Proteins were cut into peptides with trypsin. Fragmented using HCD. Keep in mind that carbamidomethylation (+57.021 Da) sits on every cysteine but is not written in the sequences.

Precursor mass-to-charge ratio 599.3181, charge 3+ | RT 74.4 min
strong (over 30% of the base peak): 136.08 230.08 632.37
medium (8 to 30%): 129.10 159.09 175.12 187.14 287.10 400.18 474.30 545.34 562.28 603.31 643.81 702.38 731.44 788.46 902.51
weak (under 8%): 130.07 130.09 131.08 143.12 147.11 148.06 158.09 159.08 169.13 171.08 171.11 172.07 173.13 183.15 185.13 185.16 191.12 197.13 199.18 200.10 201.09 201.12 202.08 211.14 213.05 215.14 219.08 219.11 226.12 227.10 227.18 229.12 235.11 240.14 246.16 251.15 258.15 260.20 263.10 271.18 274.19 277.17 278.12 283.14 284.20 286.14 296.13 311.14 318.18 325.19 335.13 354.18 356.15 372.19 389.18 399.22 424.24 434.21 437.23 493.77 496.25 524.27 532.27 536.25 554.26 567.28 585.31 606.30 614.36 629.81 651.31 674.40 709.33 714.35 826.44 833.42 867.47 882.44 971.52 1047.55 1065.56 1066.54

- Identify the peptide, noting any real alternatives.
    NDGILAFYNGVSASVLR (prob. 99%)

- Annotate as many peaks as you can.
  SA-CO internal at 131.08, Y immonium at 136.08, GI-CO internal at 143.12, y1-NH3 at 158.09, SA internal at 159.08, GI internal at 171.11, NG internal at 172.07, y1 at 175.12, LA internal at 185.13, AF-CO internal at 191.12, IL-CO internal at 199.18, a2 at 202.08, b2-NH3 at 213.05, AF internal at 219.11, IL internal at 227.18, b2 at 230.08, VSA-H2O internal at 240.14, VSA internal at 258.15, y2-NH3 at 271.18, YN internal at 278.12, FY-CO internal at 283.14, GIL internal at 284.20, DGI internal at 286.14, b3 at 287.10, FY internal at 311.14, YNG internal at 335.13, a4 at 372.19, DGIL internal at 399.22, b4 at 400.18, y4 at 474.30, y5 at 545.34, b6-NH3 at 567.28, y6-H2O at 614.36, y6 at 632.37, b7-NH3 at 714.35, y7 at 731.44, y8 at 788.46, y9 at 902.51, y10-H2O at 1047.55, y10 at 1065.56

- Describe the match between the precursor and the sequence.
  The m/z calculates to 599.3161, so the error is +3.3 ppm.

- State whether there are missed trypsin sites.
  Zero missed sites.